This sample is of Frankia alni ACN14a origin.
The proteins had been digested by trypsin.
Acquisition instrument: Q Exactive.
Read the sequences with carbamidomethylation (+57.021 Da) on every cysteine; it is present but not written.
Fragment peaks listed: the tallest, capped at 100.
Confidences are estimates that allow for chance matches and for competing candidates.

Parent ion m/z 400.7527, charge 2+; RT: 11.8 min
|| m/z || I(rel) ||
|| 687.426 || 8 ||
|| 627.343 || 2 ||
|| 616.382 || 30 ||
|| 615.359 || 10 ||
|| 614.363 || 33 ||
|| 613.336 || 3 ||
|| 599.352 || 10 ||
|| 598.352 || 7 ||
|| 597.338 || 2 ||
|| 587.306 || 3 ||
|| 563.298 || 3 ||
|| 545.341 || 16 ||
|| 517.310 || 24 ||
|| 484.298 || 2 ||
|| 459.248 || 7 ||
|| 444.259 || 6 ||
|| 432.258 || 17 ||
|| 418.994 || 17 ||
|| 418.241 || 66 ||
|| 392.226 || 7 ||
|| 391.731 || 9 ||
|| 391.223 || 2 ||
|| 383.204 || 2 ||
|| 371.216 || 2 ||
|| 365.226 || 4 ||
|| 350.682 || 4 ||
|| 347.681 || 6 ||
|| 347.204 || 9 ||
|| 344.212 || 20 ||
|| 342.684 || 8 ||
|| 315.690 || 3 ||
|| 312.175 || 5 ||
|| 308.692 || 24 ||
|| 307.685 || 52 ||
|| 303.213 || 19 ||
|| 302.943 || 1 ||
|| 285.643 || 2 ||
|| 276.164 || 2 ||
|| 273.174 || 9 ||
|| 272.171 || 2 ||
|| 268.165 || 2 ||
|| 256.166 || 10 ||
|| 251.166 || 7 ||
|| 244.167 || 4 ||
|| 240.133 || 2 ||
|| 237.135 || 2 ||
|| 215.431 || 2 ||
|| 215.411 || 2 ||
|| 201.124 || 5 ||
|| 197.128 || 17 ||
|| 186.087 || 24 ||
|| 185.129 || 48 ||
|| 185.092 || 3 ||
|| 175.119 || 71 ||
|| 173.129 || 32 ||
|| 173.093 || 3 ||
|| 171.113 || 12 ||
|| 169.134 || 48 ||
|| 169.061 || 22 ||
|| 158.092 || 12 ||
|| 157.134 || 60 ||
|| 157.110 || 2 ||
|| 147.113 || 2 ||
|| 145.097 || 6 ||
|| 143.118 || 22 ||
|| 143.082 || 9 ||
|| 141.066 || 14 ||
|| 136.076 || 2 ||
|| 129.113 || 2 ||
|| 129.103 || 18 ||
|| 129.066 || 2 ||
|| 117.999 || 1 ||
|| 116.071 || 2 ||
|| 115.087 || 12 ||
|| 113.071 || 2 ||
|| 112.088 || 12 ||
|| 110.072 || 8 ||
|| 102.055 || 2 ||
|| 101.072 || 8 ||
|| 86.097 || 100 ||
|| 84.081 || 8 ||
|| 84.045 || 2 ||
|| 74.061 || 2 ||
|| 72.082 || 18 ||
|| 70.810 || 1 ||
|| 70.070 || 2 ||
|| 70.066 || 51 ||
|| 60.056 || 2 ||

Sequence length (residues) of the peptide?
7 residues in total.

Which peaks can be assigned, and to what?
  175.119 y1 +R
  303.213 y2 +K
  432.258 y3 +E
  545.341 y4 +I
  273.174 y4²⁺
  616.382 y5 +A
  308.692 y5²⁺
  344.212 y6²⁺ +A
  185.129 b2 +LA
  256.166 b3 +A
  157.110 y1-H2O
  158.092 y1-NH3
  599.352 y5-NH3
  157.134 a2
  84.045 imm E-H2O
  84.081 imm K-NH3
  86.097 imm L/I
  102.055 imm E
  112.088 imm R-NH3
  129.113 imm R

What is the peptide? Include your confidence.
LAAIEKR
Chance of being right: 0.99
Next best: none close

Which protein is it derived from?
Enzyme putative FAD/NAD(P)-binding domain (FRAAL4528, Q0RH63), residues 72 to 78.